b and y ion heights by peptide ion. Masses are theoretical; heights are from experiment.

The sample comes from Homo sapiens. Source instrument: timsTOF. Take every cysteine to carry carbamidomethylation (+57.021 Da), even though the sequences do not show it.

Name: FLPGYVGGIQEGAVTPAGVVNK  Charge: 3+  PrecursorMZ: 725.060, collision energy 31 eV
261.156|213 y2
261.160|178 b2
342.706|440 y7++
360.224|111 y3
393.229|302 y8++
415.234|76 b4
459.293|147 y4
516.314|132 y5
578.297|130 b5
587.351|67 y6
677.366|121 b6
684.404|1000 y7
691.886|152 y14++
720.396|245 y15++
734.387|221 b7
748.907|135 y16++
785.452|698 y8
791.409|80 b8
884.520|540 y9
904.493|67 b9
955.557|145 y10
957.010|193 y20++
1012.579|275 y11
1013.552|135 y21++
1032.551|104 b10
1141.621|208 y12
1161.594|141 b11
1218.615|106 b12
1289.652|171 b13
1388.721|147 b14

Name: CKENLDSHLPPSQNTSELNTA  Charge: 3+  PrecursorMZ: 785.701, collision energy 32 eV
289.133|404 b2
305.146|551 y3
418.175|628 b3
418.230|564 y4
492.714|981 b8++
547.272|269 y5
549.256|756 b9++
597.782|1000 b10++
645.302|436 b5
646.309|506 b11++
689.825|506 b12++
760.329|449 b6
798.387|282 y15++
847.361|282 b7
861.399|474 b15++
904.915|667 b16++
912.442|519 y17++
969.437|455 b17++
969.464|295 y18++
977.453|282 y9
984.420|539 b8
1025.979|910 b18++
1083.000|365 b19++
1097.504|250 b9
1133.524|295 b20++
1258.591|276 y12

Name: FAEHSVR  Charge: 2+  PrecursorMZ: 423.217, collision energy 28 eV
274.187|167 y2
348.155|226 b3
361.219|485 y3
498.278|1000 y4
627.321|268 y5
671.315|196 b6
698.358|345 y6

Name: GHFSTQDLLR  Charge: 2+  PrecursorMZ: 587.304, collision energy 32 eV
342.156|189 b3
401.287|468 y3
429.188|279 b4
644.373|305 y5
745.420|172 y6
773.321|266 b7
832.452|1000 y7
886.405|326 b8
979.521|403 y8

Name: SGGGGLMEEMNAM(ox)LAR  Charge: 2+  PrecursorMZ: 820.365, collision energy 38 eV
316.125|1000 b5
429.209|521 b6
506.276|667 y4
560.250|715 b7
577.313|358 y5
689.292|358 b8
691.356|610 y6
822.396|545 y7
951.439|309 y8
1080.481|496 y9
1211.522|488 y10

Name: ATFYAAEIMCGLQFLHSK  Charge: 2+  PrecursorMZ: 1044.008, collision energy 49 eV
234.145|249 y2
320.160|126 b3
371.204|656 y3
483.224|471 b4
484.288|271 y4
554.261|504 b5
625.298|350 b6
631.356|333 y5
754.341|1000 b7
759.415|379 y6
867.425|405 b8
872.499|275 y7
929.520|291 y8
998.465|163 b9
1089.551|544 y9
1158.496|167 b10
1215.517|77 b11
1220.591|401 y10
1328.601|81 b12
1333.676|154 y11
1456.660|79 b13
1462.718|172 y12
1533.755|236 y13
1604.792|137 y14